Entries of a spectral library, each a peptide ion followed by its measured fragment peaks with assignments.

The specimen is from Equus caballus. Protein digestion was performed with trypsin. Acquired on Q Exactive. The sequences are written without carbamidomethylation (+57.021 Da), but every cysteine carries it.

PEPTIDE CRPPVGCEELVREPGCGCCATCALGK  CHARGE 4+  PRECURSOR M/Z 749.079
130.086; 52 y(1)-NH3
130.106; 7
133.043; 88 a(1)
136.076; 36
147.113; 63 y(1)
175.119; 26
186.124; 25 y(2)-H2O
199.108; 16
204.080; 8 internal CA-CO
204.134; 100 y(2)
216.134; 37
218.059; 30 internal GC
226.155; 32
232.076; 16 internal CA
234.145; 65
244.167; 21
300.113; 44 b(2)-NH3
315.113; 11 internal PGC
317.139; 54 b(2)
317.218; 35 y(3)
333.122; 32 internal CAT
381.214; 37
388.257; 24 y(4)
414.191; 15 b(3)
452.251; 22
548.287; 22 y(5)
582.319; 19 a(5)
610.314; 42 b(5)
649.334; 48 y(6)
667.337; 31 b(6)
694.376; 13
700.250; 22
705.325; 11
720.372; 38 y(7)
827.363; 14 b(7)
863.313; 16
880.400; 38 y(8)
1026.378; 17
1085.447; 19 b(9)
1097.427; 23
1244.476; 12
Estimated confidence: 99%

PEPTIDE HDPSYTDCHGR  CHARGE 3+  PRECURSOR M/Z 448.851
133.043; 5 immonium C(cam)
136.076; 79 immonium Y
136.087; 16
149.023; 100
149.045; 10
157.097; 19 internal PS-CO
167.056; 24
167.082; 9 internal PS-H2O
168.055; 11
169.052; 16
175.119; 22 y(1)
181.108; 30
185.092; 25 internal PS
220.661; 12
223.108; 6
225.043; 13
225.098; 6 a(2)
232.140; 30 y(2)
235.082; 11 b(2)-H2O
235.119; 11
253.093; 88 b(2)
360.029; 31
361.026; 53
362.026; 88
363.024; 30
369.199; 23 y(3)
437.178; 15 b(4)
529.230; 36 y(4)
644.257; 21 y(5)
745.304; 23 y(6)
908.363; 12 y(7)
995.397; 13 y(8)
Estimated confidence: 99%